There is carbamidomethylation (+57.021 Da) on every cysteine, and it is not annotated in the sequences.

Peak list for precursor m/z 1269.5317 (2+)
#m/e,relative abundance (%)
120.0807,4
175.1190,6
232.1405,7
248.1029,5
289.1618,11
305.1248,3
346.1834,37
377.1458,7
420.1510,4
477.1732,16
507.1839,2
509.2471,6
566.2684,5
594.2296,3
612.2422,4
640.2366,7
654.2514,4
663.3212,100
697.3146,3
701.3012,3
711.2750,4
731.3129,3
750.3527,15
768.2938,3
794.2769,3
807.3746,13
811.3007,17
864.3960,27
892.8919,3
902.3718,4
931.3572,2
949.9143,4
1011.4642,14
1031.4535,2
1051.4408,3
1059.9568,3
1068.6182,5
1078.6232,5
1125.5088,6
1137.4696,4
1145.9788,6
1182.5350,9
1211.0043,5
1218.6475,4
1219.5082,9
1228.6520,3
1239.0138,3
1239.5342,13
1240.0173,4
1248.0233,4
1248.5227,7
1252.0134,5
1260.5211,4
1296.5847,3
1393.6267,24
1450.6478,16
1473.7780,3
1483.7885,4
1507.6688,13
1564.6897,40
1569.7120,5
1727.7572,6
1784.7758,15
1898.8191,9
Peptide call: [Carbamyl]-GFGDGYNGYGGGPGGGNFGGSPGYGGGR (secure)
Mods: carbamylation on the N-terminus
Theoretical neutral mass: 2537.0381 Da
Mass error: +4.2 ppm
Bonds covered: 25 of 27
Source protein: Heterogeneous nuclear ribonucleoproteins A2/B1 (HNRNPA2B1, P22626)
Position in protein: 239-266
Order not fixed by the main ion series: P13-G15
Peak labels: Imm-F (120.0807) | y(1) (175.1190) | y(2) (232.1405) | b(2) (248.1029) | y(3) (289.1618) | b(3) (305.1248) | y(4) (346.1834) | internal-FGDG (377.1458) | b(4) (420.1510) | b(5) (477.1732) | y(5) (509.2471) | y(6) (566.2684) | a(6) (612.2422) | b(6) (640.2366) | y(7) (663.3212) | y(16)^2 (697.3146) | y(8) (750.3527) | b(8)-NH3 (794.2769) | y(9) (807.3746) | b(8) (811.3007) | y(10) (864.3960) | y(21)^2 (892.8919) | y(22)^2 (949.9143) | y(11) (1011.4642) | y(23)^2 (1031.4535) | y(24)-NH3^2 (1051.4408) | y(24)^2 (1059.9568) | y(12) (1125.5088) | y(26)-NH3^2 (1137.4696) | y(26)^2 (1145.9788) | y(13) (1182.5350) | y(27)-NH3^2 (1211.0043) | y(27)^2 (1219.5082) | precursor-H2O^2 (1260.5211) | y(16) (1393.6267) | y(17) (1450.6478) | y(18) (1507.6688) | y(19) (1564.6897) | y(20) (1727.7572) | y(21) (1784.7758) | y(22) (1898.8191)

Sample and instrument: Sample from Homo sapiens. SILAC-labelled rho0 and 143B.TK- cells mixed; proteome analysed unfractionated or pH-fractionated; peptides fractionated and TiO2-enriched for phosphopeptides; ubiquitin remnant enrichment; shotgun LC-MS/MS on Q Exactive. Sample details: material: cells; strain: 143B.TK- and its rho0 derivative (mixed); method: SILAC labelling, Q Exactive; silac mix: rho0 cells versus parental 143B.TK- cells. Protein cleavage by trypsin. The peptide ions were fragmented by HCD.